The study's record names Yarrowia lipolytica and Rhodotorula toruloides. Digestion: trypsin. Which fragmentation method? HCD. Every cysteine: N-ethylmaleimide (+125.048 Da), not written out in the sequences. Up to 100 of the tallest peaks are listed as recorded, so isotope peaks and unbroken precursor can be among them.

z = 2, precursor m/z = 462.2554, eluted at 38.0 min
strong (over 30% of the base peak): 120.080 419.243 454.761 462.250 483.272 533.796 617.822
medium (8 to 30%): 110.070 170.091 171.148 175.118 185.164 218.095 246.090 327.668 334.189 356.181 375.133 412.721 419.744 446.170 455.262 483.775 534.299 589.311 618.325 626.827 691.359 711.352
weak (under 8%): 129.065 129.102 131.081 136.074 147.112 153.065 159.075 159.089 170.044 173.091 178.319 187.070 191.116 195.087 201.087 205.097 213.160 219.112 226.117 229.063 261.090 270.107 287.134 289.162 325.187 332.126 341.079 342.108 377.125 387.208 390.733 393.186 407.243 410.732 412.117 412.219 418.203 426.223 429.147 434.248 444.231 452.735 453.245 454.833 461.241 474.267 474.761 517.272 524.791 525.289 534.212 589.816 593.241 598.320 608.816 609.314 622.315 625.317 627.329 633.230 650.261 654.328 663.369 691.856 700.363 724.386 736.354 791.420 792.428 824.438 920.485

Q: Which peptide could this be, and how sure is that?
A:
1. VLGHVENR | 0.99

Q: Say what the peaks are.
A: 110.070 imm. H | 175.118 y1 | 185.164 a2 | 213.160 b2 | 289.162 y2 | 327.668 y5++ | 356.181 y6++ | 407.243 b4 | 412.721 y7++ | 418.203 y3 | 453.245 parent-H2O++ | 517.272 y4 | 654.328 y5 | 711.352 y6 | 824.438 y7

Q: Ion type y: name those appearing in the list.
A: y1, y2, y3, y4, y5, y6 and y7.

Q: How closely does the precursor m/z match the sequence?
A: Theory gives m/z 462.2565; the error is then -2.4 ppm.

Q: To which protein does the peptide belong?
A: GPN-loop GTPase (FGENESH: predicted gene_9.443, A0A0K3CPX6, Rhodotorula toruloides), residues 102 to 109 (shared; other genes: 1).

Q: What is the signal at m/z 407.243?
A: The ion at m/z 407.243 is b4, corresponding to the first 4 residues (VLGH), charge 1+.